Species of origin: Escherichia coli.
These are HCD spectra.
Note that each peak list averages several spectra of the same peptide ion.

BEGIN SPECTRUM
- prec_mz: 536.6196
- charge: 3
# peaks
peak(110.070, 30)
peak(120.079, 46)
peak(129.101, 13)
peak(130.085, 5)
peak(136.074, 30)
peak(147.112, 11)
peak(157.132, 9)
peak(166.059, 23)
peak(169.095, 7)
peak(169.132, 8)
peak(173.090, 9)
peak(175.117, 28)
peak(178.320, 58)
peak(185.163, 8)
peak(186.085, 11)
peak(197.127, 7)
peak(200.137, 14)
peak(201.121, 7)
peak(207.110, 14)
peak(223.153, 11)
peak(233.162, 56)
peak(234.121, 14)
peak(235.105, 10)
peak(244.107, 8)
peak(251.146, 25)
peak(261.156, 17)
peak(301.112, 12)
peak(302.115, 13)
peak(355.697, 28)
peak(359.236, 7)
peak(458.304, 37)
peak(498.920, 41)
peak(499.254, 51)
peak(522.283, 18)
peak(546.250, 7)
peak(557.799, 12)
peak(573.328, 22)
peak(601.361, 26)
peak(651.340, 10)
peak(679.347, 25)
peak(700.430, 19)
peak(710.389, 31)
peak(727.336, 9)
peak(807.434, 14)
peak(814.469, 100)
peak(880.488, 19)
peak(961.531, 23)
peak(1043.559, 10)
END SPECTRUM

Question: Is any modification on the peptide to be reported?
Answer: None.

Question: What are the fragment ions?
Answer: 175.117 is y1, 458.304 is y4, 573.328 is y5, 710.389 is y6, 355.697 is y6++, 880.488 is y8, 1043.559 is y9, 522.283 is y9++, 557.799 is y10++, 679.347 is y12++, 498.920 is y13+++, 251.146 is b2, 223.153 is a2, 110.070 is immonium H, 136.074 is immonium Y, 499.254 is y13+++ isotope

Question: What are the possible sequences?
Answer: IHGWAYGIHDGLLR [very strong, 99%]